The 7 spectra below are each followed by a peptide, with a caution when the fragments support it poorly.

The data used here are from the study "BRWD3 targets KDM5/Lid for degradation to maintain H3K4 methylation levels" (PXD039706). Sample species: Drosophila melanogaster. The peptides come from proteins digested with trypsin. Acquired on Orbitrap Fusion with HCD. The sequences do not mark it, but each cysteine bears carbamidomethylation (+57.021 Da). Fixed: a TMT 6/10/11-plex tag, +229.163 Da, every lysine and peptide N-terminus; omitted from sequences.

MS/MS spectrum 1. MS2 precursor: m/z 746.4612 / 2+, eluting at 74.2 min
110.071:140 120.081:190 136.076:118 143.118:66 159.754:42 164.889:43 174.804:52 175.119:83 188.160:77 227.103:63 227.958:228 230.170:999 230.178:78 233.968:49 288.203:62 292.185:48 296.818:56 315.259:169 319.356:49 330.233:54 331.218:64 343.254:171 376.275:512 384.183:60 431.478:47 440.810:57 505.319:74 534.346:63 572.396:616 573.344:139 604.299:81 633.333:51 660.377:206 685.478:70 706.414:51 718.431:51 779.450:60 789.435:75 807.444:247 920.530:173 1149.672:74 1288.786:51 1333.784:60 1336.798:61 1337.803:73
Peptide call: ITESFLPVK (99%)
Precursor mass error: -2.4 ppm
Matched intensity: 63%
What each peak is:
* 120.081 = imm(F)
* 230.170 = tag ion
* 315.259 = a(1)
* 343.254 = b(1)
* 376.275 = y(1)
* 572.396 = y(3)
* 573.344 = b(3)
* 660.377 = b(4)
* 685.478 = y(4)
* 779.450 = a(5)
* 789.435 = b(5)-H2O
* 807.444 = b(5)
* 920.530 = b(6)
* 1149.672 = y(8)

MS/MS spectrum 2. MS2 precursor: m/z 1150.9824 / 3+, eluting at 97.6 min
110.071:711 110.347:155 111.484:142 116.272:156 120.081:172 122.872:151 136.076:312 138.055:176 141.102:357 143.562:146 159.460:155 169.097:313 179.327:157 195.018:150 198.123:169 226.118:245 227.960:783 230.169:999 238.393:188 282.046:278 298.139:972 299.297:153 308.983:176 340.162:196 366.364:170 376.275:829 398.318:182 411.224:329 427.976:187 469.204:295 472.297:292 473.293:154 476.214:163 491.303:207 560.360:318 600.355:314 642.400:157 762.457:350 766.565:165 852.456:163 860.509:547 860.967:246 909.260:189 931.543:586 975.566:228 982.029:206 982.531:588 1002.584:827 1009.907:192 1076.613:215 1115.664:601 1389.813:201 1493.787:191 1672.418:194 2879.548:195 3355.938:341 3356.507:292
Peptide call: LEQLFAALPQNEHLEVLSLTNVGLTDK (99%)
Precursor mass error: +2.3 ppm
Matched intensity: 48%
What each peak is:
* 110.071 = imm(H)
* 120.081 = imm(F)
* 230.169 = tag ion
* 340.162 = int. PQN
* 376.275 = y(1)
* 469.204 = int. PQNE
* 472.297 = b(2)
* 473.293 = y(2)-H2O
* 491.303 = y(2)
* 600.355 = b(3)
* 762.457 = y(5)
* 852.456 = b(13)-NH3²⁺
* 860.509 = b(5)
* 860.967 = b(13)²⁺
* 931.543 = b(6)
* 975.566 = y(7)
* 982.029 = b(15)²⁺
* 1002.584 = b(7)
* 1076.613 = y(8)
* 1115.664 = b(8)
* 1389.813 = y(11)

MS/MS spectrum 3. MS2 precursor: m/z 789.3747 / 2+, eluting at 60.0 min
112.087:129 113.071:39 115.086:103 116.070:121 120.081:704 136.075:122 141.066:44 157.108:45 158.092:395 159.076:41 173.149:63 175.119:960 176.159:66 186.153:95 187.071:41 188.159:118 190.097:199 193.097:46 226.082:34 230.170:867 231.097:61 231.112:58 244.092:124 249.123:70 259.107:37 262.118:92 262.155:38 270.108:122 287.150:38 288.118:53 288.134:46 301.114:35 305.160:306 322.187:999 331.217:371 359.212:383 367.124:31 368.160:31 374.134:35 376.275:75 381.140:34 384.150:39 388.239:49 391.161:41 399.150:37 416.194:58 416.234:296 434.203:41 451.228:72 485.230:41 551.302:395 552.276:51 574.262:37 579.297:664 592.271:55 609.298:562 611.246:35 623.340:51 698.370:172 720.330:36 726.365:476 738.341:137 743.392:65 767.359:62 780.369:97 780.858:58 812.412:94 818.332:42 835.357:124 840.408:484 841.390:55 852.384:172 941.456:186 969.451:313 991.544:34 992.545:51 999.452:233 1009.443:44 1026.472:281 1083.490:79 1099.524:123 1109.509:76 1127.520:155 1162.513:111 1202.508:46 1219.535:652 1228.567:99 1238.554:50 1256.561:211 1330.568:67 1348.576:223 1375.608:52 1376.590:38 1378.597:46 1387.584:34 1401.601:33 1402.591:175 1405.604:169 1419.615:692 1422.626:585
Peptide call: EGYFNEGTEFR (99%)
Precursor mass error: -0.8 ppm
Matched intensity: 75%
Protein match: Fasciclin-3 (Fas3, P15278)
What each peak is:
* 112.087 = imm(R-NH3)
* 120.081 = imm(F)
* 136.075 = imm(Y)
* 141.066 = int. GT-H2O
* 157.108 = y(1)-H2O
* 158.092 = y(1)-NH3
* 159.076 = int. GT
* 175.119 = y(1)
* 187.071 = int. EG
* 226.082 = int. NE-H2O
* 230.170 = tag ion
* 231.097 = int. TE
* 244.092 = int. NE
* 262.118 = int. FN
* 270.108 = int. EGT-H2O
* 288.118 = int. EGT
* 301.114 = int. NEG
* 305.160 = y(2)-NH3
* 322.187 = y(2)
* 331.217 = a(1)
* 359.212 = b(1)
* 368.160 = int. GYF
* 388.239 = a(2)
* 391.161 = int. FNE
* 416.234 = b(2)
* 434.203 = y(3)-NH3
* 451.228 = y(3)
* 551.302 = a(3)
* 552.276 = y(4)
* 579.297 = b(3)
* 592.271 = y(5)-NH3
* 609.298 = y(5)
* 698.370 = a(4)
* 720.330 = y(6)-H2O
* 726.365 = b(4)
* 738.341 = y(6)
* 780.369 = precursor-H2O²⁺
* 780.858 = precursor-NH3²⁺
* 812.412 = a(5)
* 835.357 = y(7)-NH3
* 840.408 = b(5)
* 852.384 = y(7)
* 941.456 = a(6)
* 969.451 = b(6)
* 999.452 = y(8)
* 1009.443 = b(7)-NH3
* 1026.472 = b(7)
* 1099.524 = a(8)
* 1109.509 = b(8)-H2O
* 1127.520 = b(8)
* 1162.513 = y(9)
* 1202.508 = y(10)-NH3
* 1219.535 = y(10)
* 1228.567 = a(9)
* 1238.554 = b(9)-H2O
* 1256.561 = b(9)

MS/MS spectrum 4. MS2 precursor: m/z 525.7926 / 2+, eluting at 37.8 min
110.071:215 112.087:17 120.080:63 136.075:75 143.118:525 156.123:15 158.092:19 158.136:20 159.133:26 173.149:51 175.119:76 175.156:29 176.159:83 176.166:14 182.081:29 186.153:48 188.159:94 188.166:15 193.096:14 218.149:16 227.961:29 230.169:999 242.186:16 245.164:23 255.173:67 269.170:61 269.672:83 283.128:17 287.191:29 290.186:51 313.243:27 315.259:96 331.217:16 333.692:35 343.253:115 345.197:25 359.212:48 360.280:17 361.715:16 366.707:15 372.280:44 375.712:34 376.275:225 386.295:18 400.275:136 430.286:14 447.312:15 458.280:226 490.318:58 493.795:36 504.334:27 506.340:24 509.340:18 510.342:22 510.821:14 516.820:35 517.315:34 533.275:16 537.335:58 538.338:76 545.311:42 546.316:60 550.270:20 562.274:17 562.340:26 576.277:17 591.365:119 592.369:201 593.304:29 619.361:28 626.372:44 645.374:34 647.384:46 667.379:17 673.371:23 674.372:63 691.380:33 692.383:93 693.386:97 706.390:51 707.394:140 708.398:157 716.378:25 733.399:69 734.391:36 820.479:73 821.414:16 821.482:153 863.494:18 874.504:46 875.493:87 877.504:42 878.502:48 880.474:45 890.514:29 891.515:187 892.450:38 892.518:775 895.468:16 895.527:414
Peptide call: EVPAYSR (80%)
What each peak is:
* 112.087 = imm(R-NH3)
* 136.075 = imm(Y)
* 158.092 = y(1)-NH3
* 175.119 = y(1)
* 230.169 = tag ion
* 331.217 = a(1)
* 359.212 = b(1)
* 430.286 = a(2)
* 458.280 = b(2)
* 576.277 = y(5)-NH3
* 593.304 = y(5)
* 626.372 = b(4)

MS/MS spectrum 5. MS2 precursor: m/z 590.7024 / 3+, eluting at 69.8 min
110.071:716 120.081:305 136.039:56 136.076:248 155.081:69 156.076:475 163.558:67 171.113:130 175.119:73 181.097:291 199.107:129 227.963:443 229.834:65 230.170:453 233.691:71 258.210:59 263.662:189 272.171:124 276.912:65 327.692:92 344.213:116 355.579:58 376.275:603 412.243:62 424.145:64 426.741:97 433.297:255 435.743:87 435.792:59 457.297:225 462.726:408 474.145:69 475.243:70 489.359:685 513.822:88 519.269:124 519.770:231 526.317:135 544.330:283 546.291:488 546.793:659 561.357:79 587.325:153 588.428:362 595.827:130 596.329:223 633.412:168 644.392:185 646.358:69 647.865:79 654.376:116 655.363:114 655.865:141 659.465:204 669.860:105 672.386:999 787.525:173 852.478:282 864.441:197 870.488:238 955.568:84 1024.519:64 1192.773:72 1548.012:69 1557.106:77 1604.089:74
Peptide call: NLSQPTIQAVLK (99%)
Precursor mass error: +2.1 ppm
Matched intensity: 38%
What each peak is:
* 230.170 = tag ion
* 344.213 = b(1)
* 376.275 = y(1)
* 457.297 = b(2)
* 489.359 = y(2)
* 526.317 = b(3)-H2O
* 544.330 = b(3)
* 588.428 = y(3)
* 644.392 = a(4)
* 654.376 = b(4)-H2O
* 655.363 = b(4)-NH3
* 659.465 = y(4)
* 672.386 = b(4)
* 787.525 = y(5)
* 852.478 = b(6)-H2O
* 870.488 = b(6)

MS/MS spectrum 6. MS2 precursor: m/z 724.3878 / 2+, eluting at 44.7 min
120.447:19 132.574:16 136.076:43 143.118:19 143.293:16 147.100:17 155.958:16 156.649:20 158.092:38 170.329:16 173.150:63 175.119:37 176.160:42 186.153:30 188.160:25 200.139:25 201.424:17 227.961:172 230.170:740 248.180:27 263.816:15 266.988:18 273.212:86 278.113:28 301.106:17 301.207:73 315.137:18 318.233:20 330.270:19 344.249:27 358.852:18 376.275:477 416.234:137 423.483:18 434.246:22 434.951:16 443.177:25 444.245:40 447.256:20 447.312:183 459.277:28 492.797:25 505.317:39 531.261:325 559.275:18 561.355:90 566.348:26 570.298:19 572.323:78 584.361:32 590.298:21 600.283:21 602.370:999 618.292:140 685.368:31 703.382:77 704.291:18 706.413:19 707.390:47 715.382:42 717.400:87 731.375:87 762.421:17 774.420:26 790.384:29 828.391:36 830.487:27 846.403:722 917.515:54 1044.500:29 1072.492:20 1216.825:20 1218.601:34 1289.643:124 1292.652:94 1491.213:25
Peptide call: ADDSIDPEK (99%)
Precursor mass error: +0.2 ppm
Matched intensity: 69%
What each peak is:
* 230.170 = tag ion
* 273.212 = a(1)
* 301.207 = b(1)
* 376.275 = y(1)
* 416.234 = b(2)
* 505.317 = y(2)
* 531.261 = b(3)
* 584.361 = y(3)-H2O
* 590.298 = a(4)
* 600.283 = b(4)-H2O
* 602.370 = y(3)
* 618.292 = b(4)
* 703.382 = a(5)
* 715.382 = precursor-H2O²⁺
* 717.400 = y(4)
* 731.375 = b(5)
* 828.391 = b(6)-H2O
* 830.487 = y(5)
* 846.403 = b(6)
* 917.515 = y(6)
* 1044.500 = a(8)
* 1072.492 = b(8)

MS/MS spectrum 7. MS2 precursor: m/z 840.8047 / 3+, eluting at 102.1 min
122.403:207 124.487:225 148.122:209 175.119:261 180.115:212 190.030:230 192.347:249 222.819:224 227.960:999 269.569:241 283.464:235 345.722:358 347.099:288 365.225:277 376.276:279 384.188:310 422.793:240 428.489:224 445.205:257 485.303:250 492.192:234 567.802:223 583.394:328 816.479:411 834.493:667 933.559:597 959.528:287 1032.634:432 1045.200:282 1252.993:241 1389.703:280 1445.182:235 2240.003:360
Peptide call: LSLFGSVVVTGGNTLLQGFPER (90%)
Precursor mass error: -1.1 ppm
Matched intensity: 31%
Protein match: Brahma associated protein 55kD (Bap55, Q7K012)
What each peak is:
* 175.119 = y(1)
* 384.188 = y(3)-NH3
* 816.479 = b(6)-H2O
* 834.493 = b(6)
* 933.559 = b(7)
* 959.528 = y(8)
* 1032.634 = b(8)
* 1389.703 = y(13)